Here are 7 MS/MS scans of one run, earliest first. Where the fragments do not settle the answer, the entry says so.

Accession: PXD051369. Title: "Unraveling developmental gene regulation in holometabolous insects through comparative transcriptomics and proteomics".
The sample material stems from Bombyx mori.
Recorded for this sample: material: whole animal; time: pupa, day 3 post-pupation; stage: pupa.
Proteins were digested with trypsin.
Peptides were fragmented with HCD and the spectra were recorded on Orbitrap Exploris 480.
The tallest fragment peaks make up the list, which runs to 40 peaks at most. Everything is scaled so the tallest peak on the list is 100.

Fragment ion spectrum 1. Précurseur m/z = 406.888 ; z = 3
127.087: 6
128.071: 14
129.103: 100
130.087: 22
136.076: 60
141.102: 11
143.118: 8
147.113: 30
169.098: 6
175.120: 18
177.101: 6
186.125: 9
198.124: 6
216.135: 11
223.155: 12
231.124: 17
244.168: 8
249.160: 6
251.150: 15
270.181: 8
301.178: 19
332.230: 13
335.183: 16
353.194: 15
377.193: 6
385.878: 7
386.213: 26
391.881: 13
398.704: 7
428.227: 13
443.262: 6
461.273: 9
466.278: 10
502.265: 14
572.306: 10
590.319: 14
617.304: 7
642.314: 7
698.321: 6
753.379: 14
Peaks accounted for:
129.10: y1-H2O
130.09: y1-NH3
136.08: Y immonium
147.11: y1
177.10: b3(2+)
198.12: b2-H2O
216.14: b2
223.16: int. HL-CO
251.15: int. HL
332.23: y2
335.18: b3-H2O
353.19: b3
377.19: y5(2+)
443.26: y3-H2O
461.27: y3
466.28: b4
502.27: y7(2+)
572.31: y4-H2O
590.32: y4
753.38: y5
Candidate: SKHLYEEK(cam)K, probability 75%; something else, probability 25%
Neutral mass: 1217.642 Da

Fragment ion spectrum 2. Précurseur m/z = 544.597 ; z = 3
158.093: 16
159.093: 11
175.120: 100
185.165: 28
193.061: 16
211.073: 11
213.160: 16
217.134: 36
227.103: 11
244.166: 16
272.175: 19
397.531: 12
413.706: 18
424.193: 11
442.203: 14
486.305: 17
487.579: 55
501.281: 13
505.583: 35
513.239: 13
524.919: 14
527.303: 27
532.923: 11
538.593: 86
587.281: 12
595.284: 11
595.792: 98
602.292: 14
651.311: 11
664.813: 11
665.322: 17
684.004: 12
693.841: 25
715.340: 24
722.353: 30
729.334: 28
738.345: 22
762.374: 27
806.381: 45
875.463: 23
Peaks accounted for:
158.09: y1-NH3
175.12: y1
211.07: b2-H2O
413.71: b7(2+)
424.19: b4-H2O
442.20: b4
487.58: y12(3+)
538.59: precursor-H2O(3+)
587.28: y9-NH3(2+)
595.28: y4
595.79: y9(2+)
664.81: b11(2+)
693.84: y11-NH3(2+)
722.35: y12-NH3(2+)
729.33: b12(2+)
806.38: y6
Candidate: (ac)-EGGRPMRPNYQER, probability 35%; something else, probability 65%
Neutral mass: 1630.769 Da

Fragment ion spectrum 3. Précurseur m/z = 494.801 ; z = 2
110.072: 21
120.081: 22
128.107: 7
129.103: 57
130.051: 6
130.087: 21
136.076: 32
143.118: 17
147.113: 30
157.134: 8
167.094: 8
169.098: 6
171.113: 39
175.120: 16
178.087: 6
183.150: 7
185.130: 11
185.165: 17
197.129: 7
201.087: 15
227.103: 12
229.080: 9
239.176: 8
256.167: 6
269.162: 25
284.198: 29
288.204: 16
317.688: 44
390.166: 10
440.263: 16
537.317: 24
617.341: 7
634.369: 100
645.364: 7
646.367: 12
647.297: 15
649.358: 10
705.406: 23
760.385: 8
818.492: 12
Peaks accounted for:
143.12: a2
157.13: int. AL-CO
169.10: int. AP
171.11: b2
175.12: y1
185.13: int. AL
256.17: int. ALA
269.16: y5(2+)
284.20: b3
317.69: y6(2+)
440.26: y4
537.32: y5
617.34: y6-NH3
634.37: y6
705.41: y7
818.49: y8
Candidate: VALAPPPAPR, probability 99%
Bonds covered: 6 of 9
Neutral mass: 987.587 Da

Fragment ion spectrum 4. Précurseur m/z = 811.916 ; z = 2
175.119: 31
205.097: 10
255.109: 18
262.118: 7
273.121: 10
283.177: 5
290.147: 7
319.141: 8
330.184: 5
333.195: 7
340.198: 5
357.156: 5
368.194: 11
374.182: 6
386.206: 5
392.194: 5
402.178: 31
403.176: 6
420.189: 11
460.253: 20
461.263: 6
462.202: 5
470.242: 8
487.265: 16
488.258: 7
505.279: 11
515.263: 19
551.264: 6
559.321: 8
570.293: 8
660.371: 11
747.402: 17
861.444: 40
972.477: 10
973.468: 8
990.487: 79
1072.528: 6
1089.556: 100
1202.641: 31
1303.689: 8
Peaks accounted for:
175.12: y1
205.10: b2
262.12: b3
273.12: y2-NH3
290.15: y2
319.14: b4
386.21: y3-NH3
392.19: a5
402.18: b5-H2O
420.19: b5
460.25: y4
515.26: b6-H2O
559.32: y5
660.37: y6
747.40: y7
861.44: y8
972.48: y9-H2O
973.47: y9-NH3
990.49: y9
1072.53: y10-NH3
1089.56: y10
1202.64: y11
1303.69: y12
Candidate: FGGGTIVENSTVGLDR with an M+1 precursor, probability 99%
Bonds covered: 13 of 15
Neutral mass: 1621.817 Da (M+1 peak)

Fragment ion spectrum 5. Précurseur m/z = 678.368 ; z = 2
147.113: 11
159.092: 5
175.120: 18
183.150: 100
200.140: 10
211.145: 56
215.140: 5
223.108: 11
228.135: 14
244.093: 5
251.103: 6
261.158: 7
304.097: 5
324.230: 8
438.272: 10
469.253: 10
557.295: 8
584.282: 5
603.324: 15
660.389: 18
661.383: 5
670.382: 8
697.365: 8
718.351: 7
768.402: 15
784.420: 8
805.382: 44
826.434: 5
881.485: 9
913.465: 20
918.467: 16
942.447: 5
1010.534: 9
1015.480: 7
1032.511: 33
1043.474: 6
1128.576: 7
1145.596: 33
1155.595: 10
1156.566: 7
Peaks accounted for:
175.12: y1
183.15: a2
200.14: int. IN-CO
211.15: b2
228.14: int. IN
324.23: b3
438.27: b4
603.32: y5
718.35: y6
805.38: y7
918.47: y8
1015.48: y9-NH3
1032.51: y9
1128.58: y10-NH3
1145.60: y10
Candidate: (+26)-AIINISDNTNVR, probability 80%; something else, probability 20%
Neutral mass: 1354.721 Da

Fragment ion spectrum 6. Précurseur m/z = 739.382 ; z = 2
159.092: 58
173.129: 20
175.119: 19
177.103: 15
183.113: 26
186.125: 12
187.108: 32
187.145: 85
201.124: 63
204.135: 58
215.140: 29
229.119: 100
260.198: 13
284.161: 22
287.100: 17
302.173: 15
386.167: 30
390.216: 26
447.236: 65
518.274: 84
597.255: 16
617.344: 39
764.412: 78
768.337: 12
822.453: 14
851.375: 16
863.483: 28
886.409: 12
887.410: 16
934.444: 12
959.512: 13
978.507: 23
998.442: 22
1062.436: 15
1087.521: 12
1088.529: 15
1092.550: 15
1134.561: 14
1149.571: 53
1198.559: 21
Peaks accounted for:
159.09: W immonium
186.13: y2-H2O
187.11: y2-NH3
201.12: a2
204.14: y2
229.12: b2
287.10: int. GND
386.17: int. DVGN
390.22: y3
447.24: y4
518.27: y5
597.26: b6-NH3
617.34: y6
764.41: y7
863.48: y8
978.51: y9
1092.55: y10
1149.57: y11
Candidate: LDVGNDVFVAGWGK with an M+1 precursor, probability 99%
Bonds covered: 11 of 13
Neutral mass: 1476.749 Da (M+1 peak)

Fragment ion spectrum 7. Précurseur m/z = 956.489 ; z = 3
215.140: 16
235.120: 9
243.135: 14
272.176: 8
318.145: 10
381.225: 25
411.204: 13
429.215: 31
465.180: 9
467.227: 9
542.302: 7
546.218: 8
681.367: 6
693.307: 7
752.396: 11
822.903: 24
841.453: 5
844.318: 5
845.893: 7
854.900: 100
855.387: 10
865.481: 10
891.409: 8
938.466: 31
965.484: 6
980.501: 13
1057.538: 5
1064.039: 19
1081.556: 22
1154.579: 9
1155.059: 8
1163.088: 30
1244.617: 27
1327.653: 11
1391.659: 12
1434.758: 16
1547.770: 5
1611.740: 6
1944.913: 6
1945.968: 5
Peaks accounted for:
215.14: a2
243.14: b2
381.23: y3
411.20: b3-H2O
429.22: b3
542.30: b4
1064.04: y18(2+)
1154.58: y20-NH3(2+)
1163.09: y20(2+)
1434.76: y12
Candidate: EIWLPTPTWGNHPQIC(cam)NTLNLPHK with an M+1 precursor, probability 90%
Bonds covered: 6 of 23
Neutral mass: 2866.445 Da (M+1 peak)